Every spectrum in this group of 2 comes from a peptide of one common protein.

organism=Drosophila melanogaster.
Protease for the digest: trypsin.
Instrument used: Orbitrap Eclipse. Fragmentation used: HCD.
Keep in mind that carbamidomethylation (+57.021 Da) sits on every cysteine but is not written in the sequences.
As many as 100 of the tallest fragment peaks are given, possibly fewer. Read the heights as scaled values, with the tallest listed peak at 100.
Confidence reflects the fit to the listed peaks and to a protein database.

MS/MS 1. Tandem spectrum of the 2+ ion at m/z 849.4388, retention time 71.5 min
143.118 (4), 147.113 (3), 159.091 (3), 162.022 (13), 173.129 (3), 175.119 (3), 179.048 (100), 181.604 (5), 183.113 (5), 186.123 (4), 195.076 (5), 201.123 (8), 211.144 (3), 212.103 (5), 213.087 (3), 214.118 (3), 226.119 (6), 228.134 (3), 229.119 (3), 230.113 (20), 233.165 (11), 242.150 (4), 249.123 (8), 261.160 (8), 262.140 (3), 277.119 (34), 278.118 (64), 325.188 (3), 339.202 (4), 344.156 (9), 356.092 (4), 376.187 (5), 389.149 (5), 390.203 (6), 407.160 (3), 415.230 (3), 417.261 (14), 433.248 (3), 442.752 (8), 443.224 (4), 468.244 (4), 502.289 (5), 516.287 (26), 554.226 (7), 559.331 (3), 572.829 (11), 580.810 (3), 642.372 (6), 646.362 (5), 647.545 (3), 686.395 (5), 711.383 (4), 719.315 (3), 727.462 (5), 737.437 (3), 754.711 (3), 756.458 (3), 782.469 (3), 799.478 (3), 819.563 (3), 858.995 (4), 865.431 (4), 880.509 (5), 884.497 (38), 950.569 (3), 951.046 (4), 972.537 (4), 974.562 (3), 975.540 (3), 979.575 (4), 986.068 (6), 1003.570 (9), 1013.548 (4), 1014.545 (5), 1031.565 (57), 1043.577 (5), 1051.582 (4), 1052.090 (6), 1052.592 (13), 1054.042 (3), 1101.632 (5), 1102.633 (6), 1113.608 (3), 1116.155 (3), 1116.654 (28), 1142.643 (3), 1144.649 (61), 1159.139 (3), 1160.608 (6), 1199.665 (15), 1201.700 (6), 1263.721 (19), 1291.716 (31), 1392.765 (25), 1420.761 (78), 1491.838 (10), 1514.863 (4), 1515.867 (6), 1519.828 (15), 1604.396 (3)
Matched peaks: {"179.048": "y1 +C", "278.118": "y2 +V", "407.160": "y3 +E", "554.226": "y4 +F", "261.160": "b2 +FL", "417.261": "b3 +R", "642.372": "b5 +PQ", "884.497": "b7 +LE", "442.752": "b7^2", "1031.565": "b8 +F", "516.287": "b8^2", "1144.649": "b9 +I", "572.829": "b9^2", "1291.716": "b10 +F", "646.362": "b10^2", "1420.761": "b11 +E", "1519.828": "b12 +V", "389.149": "y3-H2O", "737.437": "b6-H2O", "1013.548": "b8-H2O", "1014.545": "b8-NH3", "233.165": "a2", "1003.570": "a8", "1116.654": "a9", "1263.721": "a10", "1392.765": "a11", "1491.838": "a12", "201.123": "EV-CO internal", "226.119": "PQ internal", "229.119": "EV internal", "242.150": "QL internal", "249.123": "EF-CO internal", "277.119": "EF internal", "339.202": "PQL internal", "376.187": "FEV internal", "390.203": "LEF internal", "468.244": "PQLE internal"}
Putative IDs:
- FLRPQLEFIFEVC, probability 99%

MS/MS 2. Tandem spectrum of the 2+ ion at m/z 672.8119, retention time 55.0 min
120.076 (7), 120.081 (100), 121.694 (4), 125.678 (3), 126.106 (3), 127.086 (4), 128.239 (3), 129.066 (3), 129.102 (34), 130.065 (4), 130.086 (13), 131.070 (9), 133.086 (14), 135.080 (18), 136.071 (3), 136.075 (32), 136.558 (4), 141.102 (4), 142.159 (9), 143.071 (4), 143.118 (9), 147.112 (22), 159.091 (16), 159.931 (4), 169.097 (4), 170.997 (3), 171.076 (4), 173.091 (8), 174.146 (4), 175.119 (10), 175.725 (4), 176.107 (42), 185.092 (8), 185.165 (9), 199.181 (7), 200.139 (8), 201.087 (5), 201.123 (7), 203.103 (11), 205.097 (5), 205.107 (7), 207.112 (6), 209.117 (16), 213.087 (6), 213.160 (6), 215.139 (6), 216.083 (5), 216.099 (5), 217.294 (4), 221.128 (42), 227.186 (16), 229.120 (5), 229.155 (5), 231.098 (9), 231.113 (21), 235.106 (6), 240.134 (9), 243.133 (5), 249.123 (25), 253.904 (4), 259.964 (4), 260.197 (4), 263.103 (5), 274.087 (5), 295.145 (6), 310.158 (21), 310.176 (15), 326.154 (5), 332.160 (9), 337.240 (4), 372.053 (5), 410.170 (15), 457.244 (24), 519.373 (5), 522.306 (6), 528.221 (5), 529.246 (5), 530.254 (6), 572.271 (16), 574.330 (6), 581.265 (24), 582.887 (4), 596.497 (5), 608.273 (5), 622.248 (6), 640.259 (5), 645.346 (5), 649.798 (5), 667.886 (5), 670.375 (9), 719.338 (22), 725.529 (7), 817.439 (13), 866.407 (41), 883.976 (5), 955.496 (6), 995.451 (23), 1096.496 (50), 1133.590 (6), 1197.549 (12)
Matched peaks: {"147.112": "y1 +K", "310.176": "y2 +Y", "457.244": "y3 +F", "572.271": "y4 +D", "719.338": "y5 +F", "866.407": "y6 +F", "995.451": "y7 +E", "1096.496": "y8 +T", "1197.549": "y9 +T", "249.123": "b2 +FT", "129.102": "y1-H2O", "130.086": "y1-NH3", "231.113": "b2-H2O", "332.160": "b3-H2O", "608.273": "b5-H2O", "221.128": "a2", "185.092": "TT-H2O internal", "203.103": "TT internal", "213.087": "TE-H2O internal", "231.098": "TE internal", "235.106": "FD-CO internal", "263.103": "FD internal", "295.145": "FF internal", "410.170": "FFD internal", "120.081": "imm(F)", "136.075": "imm(Y)"}
Putative IDs:
- FTTEFFDFYK, probability 99%

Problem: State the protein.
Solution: FI07923p (Karybeta3, Q9VN44).

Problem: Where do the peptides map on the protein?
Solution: FTTEFFDFYK (67-76), FLRPQLEFIFEVC (250-262).

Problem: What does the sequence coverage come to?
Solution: That is 23 of 1105 residues, so 2%.